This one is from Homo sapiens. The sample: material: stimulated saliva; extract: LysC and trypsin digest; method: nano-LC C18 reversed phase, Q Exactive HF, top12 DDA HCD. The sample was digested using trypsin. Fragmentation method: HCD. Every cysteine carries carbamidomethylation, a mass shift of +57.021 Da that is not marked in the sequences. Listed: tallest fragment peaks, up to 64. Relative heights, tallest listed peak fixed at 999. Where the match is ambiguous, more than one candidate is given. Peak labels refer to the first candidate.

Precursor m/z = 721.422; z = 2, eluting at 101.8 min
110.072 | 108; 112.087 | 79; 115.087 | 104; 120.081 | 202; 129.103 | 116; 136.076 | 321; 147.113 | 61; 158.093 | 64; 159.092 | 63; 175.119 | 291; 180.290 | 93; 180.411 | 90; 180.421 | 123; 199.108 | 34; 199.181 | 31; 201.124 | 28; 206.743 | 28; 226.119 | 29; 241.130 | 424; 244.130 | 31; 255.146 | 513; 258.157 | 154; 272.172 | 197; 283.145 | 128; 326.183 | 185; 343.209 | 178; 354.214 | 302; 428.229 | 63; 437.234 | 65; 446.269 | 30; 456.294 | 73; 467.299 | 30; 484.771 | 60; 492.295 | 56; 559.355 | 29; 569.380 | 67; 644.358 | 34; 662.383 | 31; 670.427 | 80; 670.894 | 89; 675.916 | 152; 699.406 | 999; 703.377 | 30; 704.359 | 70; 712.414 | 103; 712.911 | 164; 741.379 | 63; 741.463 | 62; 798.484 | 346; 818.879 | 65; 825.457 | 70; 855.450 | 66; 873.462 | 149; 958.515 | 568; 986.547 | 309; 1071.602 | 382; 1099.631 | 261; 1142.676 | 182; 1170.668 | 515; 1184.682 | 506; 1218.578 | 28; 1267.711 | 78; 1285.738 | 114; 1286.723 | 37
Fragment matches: 175.119 y1 +R | 272.172 y2 +P | 343.209 y3 +A | 456.294 y4 +I | 569.380 y5 +L | 670.427 y6 +T | 741.463 y7 +A | 798.484 y8 +G | 958.515 y9 +C | 1071.602 y10 +L | 1184.682 y11 +L | 670.894 y12 2+ +R | 258.157 b2 +TR | 644.358 b5 +LLC | 873.462 b8 +GAT | 437.234 b8 2+ | 986.547 b9 +L | 1099.631 b10 +I | 1170.668 b11 +A | 1267.711 b12 +P | 158.093 y1-NH3 | 255.146 y2-NH3 | 326.183 y3-NH3 | 662.383 y12-NH3 2+ | 241.130 b2-NH3 | 354.214 b3-NH3 | 467.299 b4-NH3 | 855.450 b8-H2O | 428.229 b8-H2O 2+ | 484.771 b9-H2O 2+ | 1142.676 a11 | 712.414 precursor-H2O 2+ | 712.911 precursor-NH3 2+ | 112.087 imm. R-NH3
Candidate: TRLLCGATLIAPR, probability 99%
Modifications: only the fixed ones | Monoisotopic mass: 1440.8235 Da | Bonds covered: 12 of 12 | Taxon: Homo sapiens | Neutral mass: 1440.829 Da